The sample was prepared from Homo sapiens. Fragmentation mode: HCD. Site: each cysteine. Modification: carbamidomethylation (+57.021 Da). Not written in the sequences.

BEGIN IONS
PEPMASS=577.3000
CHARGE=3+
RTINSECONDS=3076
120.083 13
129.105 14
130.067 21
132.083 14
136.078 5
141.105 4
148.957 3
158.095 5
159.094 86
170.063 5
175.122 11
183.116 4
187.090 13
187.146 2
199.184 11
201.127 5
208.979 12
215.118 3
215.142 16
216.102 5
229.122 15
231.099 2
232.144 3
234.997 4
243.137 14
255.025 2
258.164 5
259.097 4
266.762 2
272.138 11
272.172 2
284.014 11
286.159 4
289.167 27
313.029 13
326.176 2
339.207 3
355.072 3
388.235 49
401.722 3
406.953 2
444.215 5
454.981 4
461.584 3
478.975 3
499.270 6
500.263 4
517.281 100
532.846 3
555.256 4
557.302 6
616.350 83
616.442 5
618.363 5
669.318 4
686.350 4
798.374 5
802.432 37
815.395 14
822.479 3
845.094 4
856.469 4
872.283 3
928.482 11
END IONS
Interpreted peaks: 175.12 is y(1); 232.14 is y(2); 289.17 is y(3); 388.24 is y(4); 517.28 is y(5); 616.35 is y(6); 802.43 is y(7); 401.72 is y(7)++; 243.14 is b(2); 557.30 is b(5); 686.35 is b(6); 815.40 is b(7); 928.48 is b(8); 158.10 is y(1)-NH3; 215.12 is y(2)-NH3; 272.14 is y(3)-NH3; 499.27 is y(5)-H2O; 326.18 is b(3)-H2O; 669.32 is b(6)-NH3; 215.14 is a(2); 201.13 is int. VE-CO; 216.10 is int. TN; 229.12 is int. VE; 231.10 is int. ET; 258.16 is int. WV-CO; 259.10 is int. EE; 286.16 is int. WV; 444.22 is int. ETNV; 159.09 is immonium W
Likeliest peptide: LETNVEELWVEVGGR [99%]
Monoisotopic mass: 1728.8683 Da | Bond coverage: 11 of 14 | Source protein: Protein patched homolog 1 (PTCH1, Q13635) | Protein's organism: Homo sapiens | Order taken from the database: L1-E2, T3-V5